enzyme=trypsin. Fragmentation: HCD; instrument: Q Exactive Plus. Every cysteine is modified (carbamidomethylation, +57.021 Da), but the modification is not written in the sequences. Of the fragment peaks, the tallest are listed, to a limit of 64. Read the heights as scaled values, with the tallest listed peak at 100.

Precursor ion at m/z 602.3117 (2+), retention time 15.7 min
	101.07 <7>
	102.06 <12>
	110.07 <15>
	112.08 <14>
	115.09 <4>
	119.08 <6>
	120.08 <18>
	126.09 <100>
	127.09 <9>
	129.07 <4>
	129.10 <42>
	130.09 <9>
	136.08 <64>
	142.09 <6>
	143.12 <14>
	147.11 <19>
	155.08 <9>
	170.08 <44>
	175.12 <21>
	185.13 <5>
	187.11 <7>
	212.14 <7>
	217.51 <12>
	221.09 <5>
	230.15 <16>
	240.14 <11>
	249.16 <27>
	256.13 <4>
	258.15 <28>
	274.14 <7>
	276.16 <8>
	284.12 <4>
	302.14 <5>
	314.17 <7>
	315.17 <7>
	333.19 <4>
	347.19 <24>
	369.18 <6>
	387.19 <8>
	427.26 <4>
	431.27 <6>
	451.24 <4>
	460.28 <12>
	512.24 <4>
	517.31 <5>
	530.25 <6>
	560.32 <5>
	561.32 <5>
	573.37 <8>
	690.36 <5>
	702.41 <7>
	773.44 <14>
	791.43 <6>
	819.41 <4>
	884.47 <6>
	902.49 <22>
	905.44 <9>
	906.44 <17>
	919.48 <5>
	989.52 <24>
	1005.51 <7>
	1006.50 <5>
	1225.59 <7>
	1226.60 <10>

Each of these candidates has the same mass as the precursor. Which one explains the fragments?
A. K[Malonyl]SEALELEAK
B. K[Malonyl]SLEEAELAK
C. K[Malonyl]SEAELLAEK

(C)
Matching b and y ions: 8 for A, 5 for B and 10 for C.

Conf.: 0.99
Labelled peaks: imm(E) at 102.06; y(1)-H2O at 129.10; y(1)-NH3 at 130.09; y(1) at 147.11; a(1) at 187.11; y(2)-H2O at 258.15; a(2) at 274.14; y(2) at 276.16; b(2)-H2O at 284.12; b(2) at 302.14; int(AEL) at 314.17; y(3) at 347.19; int(AELL) at 427.26; y(4) at 460.28; y(5) at 573.37; y(6) at 702.41; y(7) at 773.44; y(8)-H2O at 884.47; y(8) at 902.49; y(9) at 989.52